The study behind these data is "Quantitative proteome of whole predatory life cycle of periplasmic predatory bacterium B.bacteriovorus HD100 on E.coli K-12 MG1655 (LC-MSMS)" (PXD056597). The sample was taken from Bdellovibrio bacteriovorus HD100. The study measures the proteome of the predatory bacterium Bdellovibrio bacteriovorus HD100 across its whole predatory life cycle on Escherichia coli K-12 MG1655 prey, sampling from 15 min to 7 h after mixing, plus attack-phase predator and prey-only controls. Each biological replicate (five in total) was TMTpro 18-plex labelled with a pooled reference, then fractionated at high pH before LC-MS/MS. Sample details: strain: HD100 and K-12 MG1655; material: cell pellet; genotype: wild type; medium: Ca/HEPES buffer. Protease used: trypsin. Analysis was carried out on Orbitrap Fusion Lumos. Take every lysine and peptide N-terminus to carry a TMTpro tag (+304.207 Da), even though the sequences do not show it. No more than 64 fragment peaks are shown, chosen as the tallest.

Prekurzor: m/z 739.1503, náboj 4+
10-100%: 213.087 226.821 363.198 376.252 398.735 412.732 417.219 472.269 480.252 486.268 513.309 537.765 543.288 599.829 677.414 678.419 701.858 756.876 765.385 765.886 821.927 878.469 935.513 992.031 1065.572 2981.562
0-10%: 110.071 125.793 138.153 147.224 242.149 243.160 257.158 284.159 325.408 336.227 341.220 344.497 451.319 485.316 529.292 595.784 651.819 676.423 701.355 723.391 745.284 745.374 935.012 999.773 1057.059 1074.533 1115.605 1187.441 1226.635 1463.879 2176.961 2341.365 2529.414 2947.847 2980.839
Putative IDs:
1. AHPDVFNILLQVLDDGRLTDGQGR | very strong
Elemental formula: C123[13C]7H210N36[15N]2O40
Theoretical neutral mass: 2952.5742 Da
Source protein: Chaperone protein ClpB (clpB, Q6MIV0)
Location: 684-707
Measured neutral mass: 2952.572 Da
Fragment ions:
110.071 → imm(H)
213.087 → internal PD
242.149 → internal LQ
257.158 → b2++
341.220 → internal NIL
363.198 → b4++
376.252 → b1
412.732 → b5++
417.219 → y4
480.252 → y9++
485.316 → a2
486.268 → b6++
513.309 → b2
537.765 → y10++
543.288 → b7++
599.829 → b8++
651.819 → y12++
701.355 → y13++
701.858 → y13++ isotope
756.876 → y14-NH3++
765.385 → y14++
765.886 → y14++ isotope
821.927 → y15++
878.469 → y16++
935.012 → y17++
992.031 → y18++
1057.059 → y19-NH3++
1065.572 → y19++
1074.533 → y10